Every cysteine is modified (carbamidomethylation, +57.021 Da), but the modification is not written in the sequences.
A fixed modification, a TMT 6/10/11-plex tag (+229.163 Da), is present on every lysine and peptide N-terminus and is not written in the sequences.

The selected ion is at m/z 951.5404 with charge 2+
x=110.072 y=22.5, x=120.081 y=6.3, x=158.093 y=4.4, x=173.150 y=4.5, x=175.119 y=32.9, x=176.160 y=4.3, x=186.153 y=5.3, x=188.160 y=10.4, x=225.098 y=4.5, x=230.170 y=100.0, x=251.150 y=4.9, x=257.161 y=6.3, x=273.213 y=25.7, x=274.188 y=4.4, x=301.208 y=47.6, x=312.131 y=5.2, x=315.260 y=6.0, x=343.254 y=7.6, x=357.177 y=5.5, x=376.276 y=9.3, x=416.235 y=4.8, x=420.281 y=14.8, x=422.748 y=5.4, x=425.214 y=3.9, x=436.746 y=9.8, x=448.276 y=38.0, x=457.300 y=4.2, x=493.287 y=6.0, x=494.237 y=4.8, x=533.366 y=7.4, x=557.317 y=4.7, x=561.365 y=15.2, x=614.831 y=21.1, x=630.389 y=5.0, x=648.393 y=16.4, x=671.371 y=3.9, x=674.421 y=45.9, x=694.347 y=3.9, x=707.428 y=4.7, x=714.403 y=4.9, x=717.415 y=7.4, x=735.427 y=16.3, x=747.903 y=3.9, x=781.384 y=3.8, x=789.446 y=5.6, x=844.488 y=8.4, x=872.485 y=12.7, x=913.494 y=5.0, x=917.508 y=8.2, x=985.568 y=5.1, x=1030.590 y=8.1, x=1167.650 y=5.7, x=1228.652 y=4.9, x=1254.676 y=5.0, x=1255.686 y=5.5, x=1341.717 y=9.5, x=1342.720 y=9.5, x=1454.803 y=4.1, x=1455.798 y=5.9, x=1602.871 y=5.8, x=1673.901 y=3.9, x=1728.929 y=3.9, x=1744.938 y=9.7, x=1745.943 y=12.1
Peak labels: 230.170 is cleaved tag, 301.208 is b1, 674.421 is y6, 448.276 is b2, 175.119 is y1, 273.213 is a1, 110.072 is immonium H, 614.831 is b9++, 648.393 is b4, 735.427 is b5, 561.365 is b3, 420.281 is a2, 872.485 is b6, 844.488 is a6, 917.508 is y8, 1030.590 is y9, 717.415 is b5-H2O, 533.366 is a3, 120.081 is immonium F, 257.161 is y2-NH3, 493.287 is b7++, 1455.798 is y13 M+1, 1167.650 is y10, 789.446 is y7, 357.177 is internal-LQD, 1255.686 is y11 M+1, 312.131 is internal-SSH, 985.568 is b7, 1254.676 is y11, 251.150 is internal-HL, 1228.652 is b9, 494.237 is internal-HLQD, 557.317 is b8++, 707.428 is a5, 225.098 is internal-SH, 274.188 is y2, 158.093 is y1-NH3, 1454.803 is y13, 425.214 is internal-LSSH, 671.371 is b10++
Likeliest peptide: AFLSSHLQDLSTVVR
Est. probability: 99%
Elemental formula: C82[13C]4H141N22[15N]O25
Calculated mass: 1901.0574 Da
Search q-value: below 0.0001
Organism: Mus musculus
Precursor neutral mass: 1901.066 Da
Order not shown by the fragments: S11-V13

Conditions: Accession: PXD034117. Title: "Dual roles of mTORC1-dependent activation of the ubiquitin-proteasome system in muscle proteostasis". Organism(s): Mus musculus. Conditions of this sample: material: skeletal muscle. The sample was digested using trypsin. What were the spectra measured on? Q Exactive HF.